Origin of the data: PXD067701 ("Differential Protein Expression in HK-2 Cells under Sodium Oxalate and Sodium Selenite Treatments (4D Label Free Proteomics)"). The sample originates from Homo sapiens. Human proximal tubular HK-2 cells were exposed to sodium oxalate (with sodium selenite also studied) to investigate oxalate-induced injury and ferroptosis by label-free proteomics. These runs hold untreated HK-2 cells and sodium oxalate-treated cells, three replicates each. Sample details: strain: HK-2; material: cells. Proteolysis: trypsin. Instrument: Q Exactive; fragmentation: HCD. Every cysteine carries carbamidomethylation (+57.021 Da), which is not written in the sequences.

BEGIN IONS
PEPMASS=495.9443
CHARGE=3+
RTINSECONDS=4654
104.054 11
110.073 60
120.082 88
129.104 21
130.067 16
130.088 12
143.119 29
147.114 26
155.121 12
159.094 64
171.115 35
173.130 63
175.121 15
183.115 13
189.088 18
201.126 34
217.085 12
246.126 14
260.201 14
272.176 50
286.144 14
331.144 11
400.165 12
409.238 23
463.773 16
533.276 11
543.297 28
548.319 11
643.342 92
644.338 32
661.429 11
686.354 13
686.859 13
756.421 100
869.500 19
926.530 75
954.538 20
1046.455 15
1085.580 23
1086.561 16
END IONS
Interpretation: LSTVMDEIHTVLK
How sure: 0.99
Calculated monoisotopic mass: 1484.7909 Da | Mass error: +13.6 ppm | Bonds covered: 6 of 12 | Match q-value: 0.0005 | Protein: Cell division cycle and apoptosis regulator protein 1 (CCAR1, Q8IX12) | Organism: Homo sapiens | Peptide ends: one end was not made by the enzyme
Annotation:
104.054 M immonium
110.073 H immonium
129.104 y1-H2O
130.088 y1-NH3
147.114 y1
173.130 a2
183.115 b2-H2O
201.126 b2
260.201 y2
543.297 y9++
643.342 y11++
686.859 y12++
954.538 y8
1085.580 y9